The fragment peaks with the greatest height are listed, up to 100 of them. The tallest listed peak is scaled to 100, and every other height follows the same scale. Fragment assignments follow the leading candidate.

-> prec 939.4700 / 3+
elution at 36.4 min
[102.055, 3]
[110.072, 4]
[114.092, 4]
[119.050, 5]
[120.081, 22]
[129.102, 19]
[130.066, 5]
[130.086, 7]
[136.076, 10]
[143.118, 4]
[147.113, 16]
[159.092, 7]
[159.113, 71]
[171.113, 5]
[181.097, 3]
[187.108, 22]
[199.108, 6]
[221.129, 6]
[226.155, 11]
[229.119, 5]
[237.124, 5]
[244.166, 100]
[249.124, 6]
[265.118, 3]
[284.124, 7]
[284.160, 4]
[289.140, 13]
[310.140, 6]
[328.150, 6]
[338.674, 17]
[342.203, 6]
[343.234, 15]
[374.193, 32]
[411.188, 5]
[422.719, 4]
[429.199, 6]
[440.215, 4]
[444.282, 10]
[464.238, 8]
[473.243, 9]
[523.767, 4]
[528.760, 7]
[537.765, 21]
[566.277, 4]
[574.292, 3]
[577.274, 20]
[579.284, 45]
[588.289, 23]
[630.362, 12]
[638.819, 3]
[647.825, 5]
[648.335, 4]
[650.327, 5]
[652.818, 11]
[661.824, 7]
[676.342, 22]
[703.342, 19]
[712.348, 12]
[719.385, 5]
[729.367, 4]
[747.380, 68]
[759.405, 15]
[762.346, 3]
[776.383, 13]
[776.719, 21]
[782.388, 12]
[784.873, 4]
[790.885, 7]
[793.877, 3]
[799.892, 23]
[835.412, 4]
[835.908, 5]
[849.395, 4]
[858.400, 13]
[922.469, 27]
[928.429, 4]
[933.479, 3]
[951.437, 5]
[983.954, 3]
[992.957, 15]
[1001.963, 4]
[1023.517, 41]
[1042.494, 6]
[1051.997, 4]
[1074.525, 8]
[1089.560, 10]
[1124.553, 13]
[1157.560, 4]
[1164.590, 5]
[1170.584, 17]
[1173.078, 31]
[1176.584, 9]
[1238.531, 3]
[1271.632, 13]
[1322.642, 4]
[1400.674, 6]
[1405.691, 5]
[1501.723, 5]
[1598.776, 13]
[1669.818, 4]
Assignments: 102.055 a1, 110.072 H immonium, 120.081 F immonium, 129.102 y1-18, 130.086 y1-17, 136.076 Y immonium, 147.113 y1, 159.092 W immonium, 226.155 y2-18, 244.166 y2, 284.160 SVP internal, 310.140 PTE-18 internal, 328.150 PTE internal, 343.234 y3, 429.199 PTET internal, 440.215 PPSAS internal, 444.282 y4, 574.292 b11^2, 577.274 PPSASH internal, 630.362 y5, 759.405 y6, 790.885 y13-18^2, 799.892 y13^2, 835.412 y14^2, 835.908 y14^2 M+1, 922.469 y7, 1023.517 y8, 1124.553 y20^2, 1170.584 y9, 1173.078 y21^2, 1271.632 y10, 1400.674 y11, 1501.723 y12, 1598.776 y13, 1669.818 y14
Candidates:
1) (ac)-SRSVPPSASHVAPTETFTYEWTVPK (secure, 99%)
Chemical formula: C128H190N32O40
Calculated monoisotopic mass: 2815.3817 Da
Error: +2.3 ppm
Explained intensity: 43%
Species: Homo sapiens
Neutral mass: 2815.388 Da
Residues whose order the peaks leave open: S1-V4, P6-V11

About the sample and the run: Origin (species): Homo sapiens. Sample details: material: blood plasma; clinical group: obesity; extract: undepleted plasma digest. Precursors were fragmented using HCD.